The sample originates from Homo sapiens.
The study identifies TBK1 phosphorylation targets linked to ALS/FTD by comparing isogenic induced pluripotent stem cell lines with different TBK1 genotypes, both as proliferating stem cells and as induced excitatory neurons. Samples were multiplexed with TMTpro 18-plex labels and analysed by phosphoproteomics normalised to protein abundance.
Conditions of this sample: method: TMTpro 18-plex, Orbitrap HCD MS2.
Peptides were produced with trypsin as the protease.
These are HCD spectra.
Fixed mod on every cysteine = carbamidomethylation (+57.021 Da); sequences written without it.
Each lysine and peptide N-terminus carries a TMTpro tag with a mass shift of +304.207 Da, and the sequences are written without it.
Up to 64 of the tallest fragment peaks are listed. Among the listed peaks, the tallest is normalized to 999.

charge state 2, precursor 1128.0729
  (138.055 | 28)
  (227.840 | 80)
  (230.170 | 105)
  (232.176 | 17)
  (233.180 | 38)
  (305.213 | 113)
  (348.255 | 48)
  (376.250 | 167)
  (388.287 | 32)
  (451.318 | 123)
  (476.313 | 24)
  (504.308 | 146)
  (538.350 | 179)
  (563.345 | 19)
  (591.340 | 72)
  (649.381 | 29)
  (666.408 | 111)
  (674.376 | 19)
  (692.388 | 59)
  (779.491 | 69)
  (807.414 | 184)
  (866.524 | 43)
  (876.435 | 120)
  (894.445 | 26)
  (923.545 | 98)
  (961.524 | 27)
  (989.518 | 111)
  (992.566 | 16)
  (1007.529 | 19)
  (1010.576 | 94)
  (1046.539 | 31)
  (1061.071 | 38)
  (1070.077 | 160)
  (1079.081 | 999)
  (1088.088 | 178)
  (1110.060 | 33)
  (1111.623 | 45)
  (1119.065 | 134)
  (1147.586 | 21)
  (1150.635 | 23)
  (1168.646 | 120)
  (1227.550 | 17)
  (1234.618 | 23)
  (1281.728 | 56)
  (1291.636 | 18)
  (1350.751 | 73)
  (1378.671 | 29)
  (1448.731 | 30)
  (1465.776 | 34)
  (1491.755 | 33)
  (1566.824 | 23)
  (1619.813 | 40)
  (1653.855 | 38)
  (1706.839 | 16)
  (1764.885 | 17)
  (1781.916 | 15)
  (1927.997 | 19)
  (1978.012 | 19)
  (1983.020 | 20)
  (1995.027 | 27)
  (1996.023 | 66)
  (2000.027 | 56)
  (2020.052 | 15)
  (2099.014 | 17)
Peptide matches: {"AQSTDS(+79.97)LGTSGSLQSK": "99%"}
PTMs: phosphorylation on S6
Formula: C78[13C]14H158N21[15N]4O37P
Precursor mass error: -1.2 ppm
Bond coverage: 15 of 15
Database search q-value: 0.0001
Protein's organism: Homo sapiens
Observed mass: 2254.131 Da
Residues the ladder does not order: none
Ion assignments:
mz,ion
305.213,cleaved tag
348.255,a1
376.250,b1
451.318,y1
476.313,a2
504.308,b2
538.350,y2
563.345,a3
591.340,b3
649.381,y3-NH3
666.408,y3
674.376,b4-H2O
692.388,b4
779.491,y4
807.414,b5
866.524,y5
923.545,y6
989.518,b7-H3PO4
992.566,y7-H2O
1010.576,y7
1046.539,b8-H3PO4
1079.081,precursor-H3PO4^2
1111.623,y8
1119.065,precursor-H2O^2
1147.586,b9-H3PO4
1150.635,y9-H2O
1168.646,y9
1227.550,b9-H2O
1234.618,b10-H3PO4
1281.728,y10
1291.636,b11-H3PO4
1350.751,y11-H3PO4
1378.671,b12-H3PO4
1448.731,y11
1465.776,y12-H3PO4
1491.755,b13-H3PO4
1566.824,y13-H3PO4
1619.813,b14-H3PO4
1653.855,y14-H3PO4
1706.839,b15-H3PO4
1781.916,y15-H3PO4